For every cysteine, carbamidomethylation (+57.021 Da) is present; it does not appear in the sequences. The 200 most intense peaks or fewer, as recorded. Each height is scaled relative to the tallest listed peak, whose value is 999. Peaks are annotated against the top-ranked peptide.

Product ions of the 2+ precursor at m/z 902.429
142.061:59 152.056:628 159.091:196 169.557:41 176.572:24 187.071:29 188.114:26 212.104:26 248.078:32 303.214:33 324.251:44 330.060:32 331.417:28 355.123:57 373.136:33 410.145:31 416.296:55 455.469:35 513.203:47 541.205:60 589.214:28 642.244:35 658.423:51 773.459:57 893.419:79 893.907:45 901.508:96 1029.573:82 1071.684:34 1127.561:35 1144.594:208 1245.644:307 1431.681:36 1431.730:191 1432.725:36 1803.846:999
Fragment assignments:
303.214 y(2) +RK
416.296 y(3) +L
658.423 y(5) +LE
773.459 y(6) +D
1029.573 y(8) +QQ
1144.594 y(9) +D
1245.644 y(10) +T
1431.730 y(11) +W
187.071 b(2) +EG
373.136 b(4) +AD
1127.561 y(9)-NH3
355.123 b(4)-H2O
541.205 b(5)-H2O
642.244 b(6)-H2O
893.419 parent-H2O++
893.907 parent-NH3++
1803.846 parent
159.091 Imm-W
1432.725 y(11) isotope
Proposed peptide: EGADWTDQQDLELRK
Confidence: 0.99
Could also be: none close
Intensity explained: 67% | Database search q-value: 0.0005 | Source protein: Probable methylcrotonoyl-CoA carboxylase beta chain, mitochondrial (mccc-2, P34385) | Residues: 538-552 | Measured neutral mass: 1802.843 Da

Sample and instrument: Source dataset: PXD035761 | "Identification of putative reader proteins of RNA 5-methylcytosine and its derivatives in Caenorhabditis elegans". Sampled organism(s): Caenorhabditis elegans. Sample details: material: whole worm lysate, RNA bait pulldown; time: gravid adult; medium: NGM plates with E. coli HB101. Proteins were subjected to digestion with trypsin. Instrument: Q Exactive. Multiply charged fragments may be listed at their singly charged m/z, since the data were charge-deconvoluted.